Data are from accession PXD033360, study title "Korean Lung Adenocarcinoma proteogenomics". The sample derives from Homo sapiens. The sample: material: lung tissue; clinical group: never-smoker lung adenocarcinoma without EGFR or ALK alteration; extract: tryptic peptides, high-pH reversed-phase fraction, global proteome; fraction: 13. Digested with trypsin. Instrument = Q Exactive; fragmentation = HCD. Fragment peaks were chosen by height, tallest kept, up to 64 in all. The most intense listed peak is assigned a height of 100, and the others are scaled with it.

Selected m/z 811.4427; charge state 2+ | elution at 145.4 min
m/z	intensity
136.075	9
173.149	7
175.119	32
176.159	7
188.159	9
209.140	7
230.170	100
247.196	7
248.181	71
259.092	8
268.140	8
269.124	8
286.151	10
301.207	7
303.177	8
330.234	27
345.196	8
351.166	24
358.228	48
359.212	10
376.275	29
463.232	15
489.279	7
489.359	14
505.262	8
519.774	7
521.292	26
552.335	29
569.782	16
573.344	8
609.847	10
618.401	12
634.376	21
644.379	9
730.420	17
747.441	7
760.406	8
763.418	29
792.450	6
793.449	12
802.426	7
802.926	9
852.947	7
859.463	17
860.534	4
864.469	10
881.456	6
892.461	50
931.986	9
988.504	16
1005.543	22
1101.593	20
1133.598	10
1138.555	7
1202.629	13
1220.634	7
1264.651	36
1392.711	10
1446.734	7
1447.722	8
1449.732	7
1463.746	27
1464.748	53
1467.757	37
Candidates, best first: {"(+229.16)-QYLEELQSVQR": 0.99}
Chemical formula: C68[13C]4H117N18[15N]O23; Matched intensity: 49%; Source protein: Myosin phosphatase Rho-interacting protein (MPRIP, Q6WCQ1); Taxon: Homo sapiens; Residues whose order the peaks leave open: none
Interpreted peaks:
136.075	9	imm(Y)
173.149	7	unassigned
175.119	32	y1+
176.159	7	unassigned
188.159	9	unassigned
209.140	7	unassigned
230.170	100	cleaved tag
247.196	7	unassigned
248.181	71	unassigned
259.092	8	unassigned
268.140	8	unassigned
269.124	8	unassigned
286.151	10	y2-NH3+
301.207	7	unassigned
303.177	8	y2+
330.234	27	a1+
345.196	8	unassigned
351.166	24	unassigned
358.228	48	b1+
359.212	10	unassigned
376.275	29	unassigned
463.232	15	unassigned
489.279	7	y4+
489.359	14	unassigned
505.262	8	unassigned
519.774	7	unassigned
521.292	26	b2+
552.335	29	unassigned
569.782	16	unassigned
573.344	8	unassigned
609.847	10	unassigned
618.401	12	unassigned
634.376	21	b3+
644.379	9	unassigned
730.420	17	y6+
747.441	7	unassigned
760.406	8	unassigned
763.418	29	b4+
792.450	6	unassigned
793.449	12	unassigned
802.426	7	unassigned
802.926	9	precursor-NH3++
852.947	7	unassigned
859.463	17	y7+
860.534	4	unassigned
864.469	10	a5+
881.456	6	unassigned
892.461	50	b5+
931.986	9	unassigned
988.504	16	y8+
1005.543	22	b6+
1101.593	20	y9+
1133.598	10	b7+
1138.555	7	unassigned
1202.629	13	b8-H2O+
1220.634	7	b8+
1264.651	36	y10+
1392.711	10	unassigned
1446.734	7	unassigned
1447.722	8	unassigned
1449.732	7	unassigned
1463.746	27	unassigned
1464.748	53	unassigned
1467.757	37	unassigned